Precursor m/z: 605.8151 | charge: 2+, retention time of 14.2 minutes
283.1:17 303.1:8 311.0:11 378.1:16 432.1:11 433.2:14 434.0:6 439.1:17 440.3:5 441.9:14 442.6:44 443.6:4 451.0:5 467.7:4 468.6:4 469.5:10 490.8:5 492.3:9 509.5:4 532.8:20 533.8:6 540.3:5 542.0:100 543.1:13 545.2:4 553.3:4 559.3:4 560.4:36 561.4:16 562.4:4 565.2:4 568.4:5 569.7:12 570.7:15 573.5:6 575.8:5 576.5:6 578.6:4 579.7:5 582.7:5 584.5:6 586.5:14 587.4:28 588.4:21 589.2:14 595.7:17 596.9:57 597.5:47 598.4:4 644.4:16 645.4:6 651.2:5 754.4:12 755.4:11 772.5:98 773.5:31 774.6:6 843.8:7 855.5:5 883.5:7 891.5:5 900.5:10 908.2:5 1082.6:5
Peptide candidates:
1) FYQPDKERK, 0.99
Elemental formula: C55H83N15O16
Calculated mass: 1209.6142 Da
Precursor error: +1.2 ppm
Cleavages seen: 5 of 8
Observed mass: 1209.616 Da
Residues whose order the peaks leave open: F1-Y2, P4-D5, R8-K9
Fragment annotation: [(283.1, "a2"), (303.1, "y2"), (311.0, "b2"), (432.1, "y3"), (439.1, "b3"), (440.3, "b3 iso1"), (441.9, "y7-H2O++"), (560.4, "y4"), (561.4, "y4 iso1"), (596.9, "precursor-H2O++"), (651.2, "b5"), (754.4, "y6-H2O"), (772.5, "y6"), (773.5, "y6 iso1"), (883.5, "y7-NH3"), (891.5, "b7-NH3"), (900.5, "y7"), (908.2, "b7")]

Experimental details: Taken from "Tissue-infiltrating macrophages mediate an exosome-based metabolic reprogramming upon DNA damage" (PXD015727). The sample was taken from Mus musculus. Conditions of this sample: run type: fraction series; material: bone marrow-derived macrophage conditioned medium; medium: serum-free medium; time: 24 hours culture; extract: SDS-PAGE gel slices, in-gel trypsin digest. Proteins were proteolysed with trypsin. Recorded on LTQ Orbitrap. Fragment tolerance: 0.5 m/z.